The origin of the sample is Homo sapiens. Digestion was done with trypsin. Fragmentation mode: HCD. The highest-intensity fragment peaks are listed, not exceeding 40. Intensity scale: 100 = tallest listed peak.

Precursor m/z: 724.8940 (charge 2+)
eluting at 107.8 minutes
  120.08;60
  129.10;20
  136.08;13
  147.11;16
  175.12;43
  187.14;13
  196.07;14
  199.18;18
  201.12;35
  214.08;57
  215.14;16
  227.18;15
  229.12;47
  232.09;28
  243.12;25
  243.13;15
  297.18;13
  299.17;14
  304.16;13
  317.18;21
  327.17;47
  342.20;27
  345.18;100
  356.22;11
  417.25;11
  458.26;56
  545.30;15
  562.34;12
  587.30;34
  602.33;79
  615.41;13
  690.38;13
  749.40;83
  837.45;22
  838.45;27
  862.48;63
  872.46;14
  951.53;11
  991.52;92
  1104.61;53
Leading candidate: [+43.0058]-STLLELFGQIER
P(correct): 99%
Elemental formula: C64H105N17O21
Monoisotopic mass: 1447.7671 Da
Precursor error: +4.4 ppm
Explained intensity: 75%
Bond coverage: 10 of 11
Neutral mass: 1447.773 Da
Residues the ladder does not order: S1-T2
Explained peaks:
  120.08;60 imm. F
  129.10;20 unknown
  136.08;13 unknown
  147.11;16 unknown
  175.12;43 y1
  187.14;13 int. TL-CO
  196.07;14 unknown
  199.18;18 int. LL-CO
  201.12;35 unknown
  214.08;57 b2-H2O
  215.14;16 int. TL
  227.18;15 int. LL
  229.12;47 unknown
  232.09;28 b2
  243.12;25 unknown
  243.13;15 int. LE
  297.18;13 unknown
  299.17;14 int. GQI
  304.16;13 y2
  317.18;21 a3
  327.17;47 b3-H2O
  342.20;27 unknown
  345.18;100 b3
  356.22;11 int. LLE
  417.25;11 y3
  458.26;56 b4
  545.30;15 y4
  562.34;12 unknown
  587.30;34 b5
  602.33;79 y5
  615.41;13 unknown
  690.38;13 unknown
  749.40;83 y6
  837.45;22 unknown
  838.45;27 unknown
  862.48;63 y7
  872.46;14 unknown
  951.53;11 unknown
  991.52;92 y8
  1104.61;53 y9